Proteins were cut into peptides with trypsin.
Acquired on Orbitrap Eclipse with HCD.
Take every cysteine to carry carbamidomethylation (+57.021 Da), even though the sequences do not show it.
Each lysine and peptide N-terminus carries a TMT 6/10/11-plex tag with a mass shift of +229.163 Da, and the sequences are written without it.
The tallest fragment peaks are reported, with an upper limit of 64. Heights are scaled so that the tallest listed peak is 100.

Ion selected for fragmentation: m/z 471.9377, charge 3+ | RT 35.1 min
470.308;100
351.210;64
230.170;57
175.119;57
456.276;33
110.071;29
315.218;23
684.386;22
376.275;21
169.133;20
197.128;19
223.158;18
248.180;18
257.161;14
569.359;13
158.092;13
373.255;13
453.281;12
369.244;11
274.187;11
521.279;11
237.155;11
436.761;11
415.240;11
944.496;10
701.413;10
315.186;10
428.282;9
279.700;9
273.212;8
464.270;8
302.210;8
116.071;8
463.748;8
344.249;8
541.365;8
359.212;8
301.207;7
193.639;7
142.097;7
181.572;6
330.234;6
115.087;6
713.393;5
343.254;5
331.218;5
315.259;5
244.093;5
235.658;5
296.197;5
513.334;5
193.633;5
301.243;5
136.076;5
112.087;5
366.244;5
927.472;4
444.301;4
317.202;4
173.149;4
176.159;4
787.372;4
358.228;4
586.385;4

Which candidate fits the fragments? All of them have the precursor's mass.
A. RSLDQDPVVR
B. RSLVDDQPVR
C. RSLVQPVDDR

A.

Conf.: near certain, 99%
Peak annotations:
- 175.119: y1
- 274.187: y2
- 373.255: y3
- 470.308: y4
- 235.658: y4^2
- 713.393: y6
- 193.639: b1^2
- 237.155: b2^2
- 586.385: b3
- 701.413: b4
- 351.210: b4^2
- 415.240: b5^2
- 944.496: b6
- 521.279: b7^2
- 158.092: y1-NH3
- 257.161: y2-NH3
- 453.281: y4-NH3
- 456.276: b2-NH3
- 569.359: b3-NH3
- 684.386: b4-NH3
- 927.472: b6-NH3
- 463.748: b6-H2O^2
- 169.133: internal-PV-CO
- 197.128: internal-PV
- 244.093: internal-DQ
- 296.197: internal-PVV
- 112.087: immonium R-NH3
- 230.170: whole tag